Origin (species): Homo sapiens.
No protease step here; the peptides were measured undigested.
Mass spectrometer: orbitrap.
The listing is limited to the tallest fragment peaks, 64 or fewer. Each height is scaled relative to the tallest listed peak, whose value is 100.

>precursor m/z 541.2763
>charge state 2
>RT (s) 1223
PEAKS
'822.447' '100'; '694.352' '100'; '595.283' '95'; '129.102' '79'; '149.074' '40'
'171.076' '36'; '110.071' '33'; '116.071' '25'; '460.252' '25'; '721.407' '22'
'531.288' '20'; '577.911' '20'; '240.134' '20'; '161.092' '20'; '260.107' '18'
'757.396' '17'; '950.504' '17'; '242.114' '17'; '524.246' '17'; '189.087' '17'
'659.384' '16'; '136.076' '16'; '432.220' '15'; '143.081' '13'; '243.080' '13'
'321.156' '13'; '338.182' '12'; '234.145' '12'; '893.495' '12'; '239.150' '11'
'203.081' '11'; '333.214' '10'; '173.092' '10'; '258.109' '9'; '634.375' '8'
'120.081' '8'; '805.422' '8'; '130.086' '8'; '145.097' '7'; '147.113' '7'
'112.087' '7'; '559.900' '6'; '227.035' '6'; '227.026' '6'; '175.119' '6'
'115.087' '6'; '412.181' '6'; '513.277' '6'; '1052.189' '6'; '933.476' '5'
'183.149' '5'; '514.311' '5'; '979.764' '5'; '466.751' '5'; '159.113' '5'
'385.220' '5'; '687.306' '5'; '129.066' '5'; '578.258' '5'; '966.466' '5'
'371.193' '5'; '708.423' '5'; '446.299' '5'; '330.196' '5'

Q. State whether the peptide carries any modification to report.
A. The answer is no.

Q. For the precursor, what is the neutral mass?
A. Applying (m/z − 1.00728) × 2 yields 1080.538 Da.

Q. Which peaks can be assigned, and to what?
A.
  338.18 y2
  524.25 y4
  595.28 y5
  694.35 y6
  822.45 y7
  950.50 y8
  260.11 b2
  321.16 y2-NH3
  578.26 y5-NH3
  805.42 y7-NH3
  933.48 y8-NH3
  466.75 y8-H2O²⁺
  243.08 b2-NH3
  258.11 AGE internal
  112.09 imm. R-NH3
  136.08 imm. Y

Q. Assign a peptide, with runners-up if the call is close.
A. {"MQKVAGERY": "very strong"}

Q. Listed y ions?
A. y2, y4, y5, y6, y7 and y8.

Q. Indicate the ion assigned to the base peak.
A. m/z 822.447 is y7: the last 7 residues (KVAGERY), charge 1+.

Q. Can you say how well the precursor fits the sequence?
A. Theory gives m/z 541.2766; the error is then -0.5 ppm.